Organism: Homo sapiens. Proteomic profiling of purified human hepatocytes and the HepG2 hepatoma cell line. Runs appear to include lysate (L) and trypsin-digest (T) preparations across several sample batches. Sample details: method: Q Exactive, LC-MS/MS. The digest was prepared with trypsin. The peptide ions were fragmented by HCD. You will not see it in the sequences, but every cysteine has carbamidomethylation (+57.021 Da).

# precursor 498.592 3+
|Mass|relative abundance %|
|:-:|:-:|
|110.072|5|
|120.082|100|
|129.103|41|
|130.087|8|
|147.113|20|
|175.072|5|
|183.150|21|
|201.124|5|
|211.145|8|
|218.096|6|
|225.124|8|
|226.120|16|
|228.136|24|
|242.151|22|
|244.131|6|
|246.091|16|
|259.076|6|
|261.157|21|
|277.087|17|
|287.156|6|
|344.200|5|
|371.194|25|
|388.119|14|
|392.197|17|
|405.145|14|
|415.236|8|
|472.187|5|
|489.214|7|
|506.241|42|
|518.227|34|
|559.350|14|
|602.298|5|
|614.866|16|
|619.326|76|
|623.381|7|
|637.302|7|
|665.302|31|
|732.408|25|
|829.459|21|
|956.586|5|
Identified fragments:
ion	m/z
F immonium	120.08
y_1-H2O	129.10
y_1-NH3	130.09
y_1	147.11
int. PL-CO	183.15
int. PL	211.15
int. NM-CO	218.10
b_2-NH3	225.12
int. LN	228.14
b_2	242.15
y_2-NH3	244.13
int. NM	246.09
int. EM[Oxidation]-H2O	259.08
y_2	261.16
int. EM[Oxidation]	277.09
b_3	371.19
y_3	392.20
int. QEM[Oxidation]	405.15
y_7^2	415.24
y_4-NH3	489.21
y_4	506.24
b_4	518.23
y_5-NH3	602.30
y_5	619.33
a_5	637.30
b_5	665.30
y_6	732.41
y_7	829.46
Possible identities: {"IQEM[Oxidation]FPLLNMNK": "99%"}
Molecular formula: C66H108N16O19S2 | Calculated monoisotopic mass: 1492.7418 Da | Explained intensity: 86% | Protein match: Dimethylglycine dehydrogenase, mitochondrial (DMGDH, Q9UI17) | Protein's organism: Homo sapiens | Observed mass: 1492.754 Da | Stretches of unproven order: I1-Q2